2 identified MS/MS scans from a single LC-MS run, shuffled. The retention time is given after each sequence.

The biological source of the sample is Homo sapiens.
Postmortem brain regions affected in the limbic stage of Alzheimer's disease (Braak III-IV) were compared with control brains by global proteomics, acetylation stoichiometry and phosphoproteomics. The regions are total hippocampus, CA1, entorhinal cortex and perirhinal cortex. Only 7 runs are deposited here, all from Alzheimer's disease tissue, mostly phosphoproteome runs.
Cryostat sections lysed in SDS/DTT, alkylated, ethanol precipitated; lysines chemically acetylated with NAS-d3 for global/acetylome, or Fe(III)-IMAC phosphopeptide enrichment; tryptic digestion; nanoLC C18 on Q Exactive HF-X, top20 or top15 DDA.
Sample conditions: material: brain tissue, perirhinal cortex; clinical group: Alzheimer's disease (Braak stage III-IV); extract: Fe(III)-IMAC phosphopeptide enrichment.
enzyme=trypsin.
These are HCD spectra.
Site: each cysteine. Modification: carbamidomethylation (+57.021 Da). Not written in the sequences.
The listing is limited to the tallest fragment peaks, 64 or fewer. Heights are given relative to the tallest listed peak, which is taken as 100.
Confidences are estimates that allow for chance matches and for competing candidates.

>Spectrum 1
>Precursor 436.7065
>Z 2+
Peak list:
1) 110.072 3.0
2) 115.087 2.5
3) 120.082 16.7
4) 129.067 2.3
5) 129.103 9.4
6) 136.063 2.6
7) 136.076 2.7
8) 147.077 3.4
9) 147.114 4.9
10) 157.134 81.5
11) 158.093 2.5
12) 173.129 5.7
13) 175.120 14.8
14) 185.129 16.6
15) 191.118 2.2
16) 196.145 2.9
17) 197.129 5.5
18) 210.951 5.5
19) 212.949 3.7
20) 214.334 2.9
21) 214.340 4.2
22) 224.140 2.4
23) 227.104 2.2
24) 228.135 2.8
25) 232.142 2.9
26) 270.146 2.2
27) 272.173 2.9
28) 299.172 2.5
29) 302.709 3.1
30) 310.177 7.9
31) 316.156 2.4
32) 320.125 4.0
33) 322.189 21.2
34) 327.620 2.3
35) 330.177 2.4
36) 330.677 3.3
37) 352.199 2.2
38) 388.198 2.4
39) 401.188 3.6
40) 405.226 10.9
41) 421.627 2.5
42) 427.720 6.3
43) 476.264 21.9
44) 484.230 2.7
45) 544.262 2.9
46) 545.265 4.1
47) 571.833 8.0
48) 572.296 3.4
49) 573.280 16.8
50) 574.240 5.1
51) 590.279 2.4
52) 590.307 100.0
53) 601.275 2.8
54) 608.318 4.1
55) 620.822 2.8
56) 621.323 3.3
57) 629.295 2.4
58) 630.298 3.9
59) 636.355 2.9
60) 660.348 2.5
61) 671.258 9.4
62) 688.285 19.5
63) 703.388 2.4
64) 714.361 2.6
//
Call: ALNAT(ph)FR, 0.99
Explained peaks:
120.082	imm F
157.134	a2
158.093	y1-17
175.120	y1
185.129	b2
228.135	internal LN
299.172	b3
322.189	y2
352.199	b4-18
401.188	y6^2
405.226	y3-98
476.264	y4-98
574.240	y4
590.307	y5-98
671.258	y5-17
688.285	y5
703.388	y6-98
RT: 48.3 min

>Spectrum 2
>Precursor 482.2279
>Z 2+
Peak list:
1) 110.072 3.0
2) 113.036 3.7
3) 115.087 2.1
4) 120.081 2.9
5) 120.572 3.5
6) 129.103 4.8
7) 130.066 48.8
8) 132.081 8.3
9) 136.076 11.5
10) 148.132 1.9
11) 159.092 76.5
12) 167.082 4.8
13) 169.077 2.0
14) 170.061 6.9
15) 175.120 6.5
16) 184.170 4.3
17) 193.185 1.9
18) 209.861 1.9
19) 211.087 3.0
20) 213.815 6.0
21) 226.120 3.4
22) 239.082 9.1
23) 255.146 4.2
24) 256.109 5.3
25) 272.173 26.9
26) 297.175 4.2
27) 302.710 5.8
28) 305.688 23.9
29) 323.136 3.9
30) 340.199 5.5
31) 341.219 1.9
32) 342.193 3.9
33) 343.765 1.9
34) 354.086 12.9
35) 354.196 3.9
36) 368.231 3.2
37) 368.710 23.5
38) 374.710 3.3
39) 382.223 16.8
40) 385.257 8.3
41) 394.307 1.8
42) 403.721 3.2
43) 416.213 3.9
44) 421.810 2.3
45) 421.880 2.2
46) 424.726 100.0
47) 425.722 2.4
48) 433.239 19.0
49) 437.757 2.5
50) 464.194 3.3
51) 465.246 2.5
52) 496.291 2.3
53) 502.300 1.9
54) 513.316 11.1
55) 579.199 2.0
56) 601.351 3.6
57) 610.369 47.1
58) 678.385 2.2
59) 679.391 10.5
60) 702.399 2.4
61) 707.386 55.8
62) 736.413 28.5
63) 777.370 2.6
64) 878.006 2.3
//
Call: WS(ph)PQIPR, 0.99
Explained peaks:
159.092	imm W
175.120	y1
255.146	y2-17
256.109	b2-98
272.173	y2
297.175	y5-17^2
305.688	y5^2
340.199	y6-98^2
354.086	b2
368.231	y3-17
385.257	y3
433.239	prec-98^2
496.291	y4-17
513.316	y4
579.199	b4
610.369	y5
679.391	y6-98
777.370	y6
RT: 78.2 min